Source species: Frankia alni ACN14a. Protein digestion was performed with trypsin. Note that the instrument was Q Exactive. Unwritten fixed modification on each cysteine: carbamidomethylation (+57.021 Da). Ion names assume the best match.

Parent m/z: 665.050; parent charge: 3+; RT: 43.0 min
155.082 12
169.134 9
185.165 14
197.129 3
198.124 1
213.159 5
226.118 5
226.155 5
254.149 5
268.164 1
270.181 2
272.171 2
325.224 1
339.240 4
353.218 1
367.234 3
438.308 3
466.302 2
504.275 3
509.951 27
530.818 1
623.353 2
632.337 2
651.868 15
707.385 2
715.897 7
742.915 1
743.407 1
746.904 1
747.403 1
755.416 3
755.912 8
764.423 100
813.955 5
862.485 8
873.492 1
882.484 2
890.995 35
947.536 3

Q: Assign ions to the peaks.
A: 155.082 GP internal, 169.134 PV-CO internal, 185.165 a2, 197.129 PV internal, 198.124 PQ-CO internal, 213.159 b2, 226.118 PQ internal, 254.149 GPV internal, 268.164 LGP internal, 270.181 b3, 272.171 y2, 339.240 a4, 367.234 b4, 438.308 a5, 466.302 b5, 530.818 y9++, 623.353 y11++, 651.868 y12++, 707.385 y13-NH3++, 715.897 y13++, 755.416 y14-H2O++, 755.912 y14-NH3++, 764.423 y14++, 813.955 y15++, 862.485 y16++, 873.492 y7-NH3, 882.484 y17-NH3++, 890.995 y17++, 947.536 y18++

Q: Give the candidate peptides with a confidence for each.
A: VLGPVPQGGQGLYVVTRPR (99%)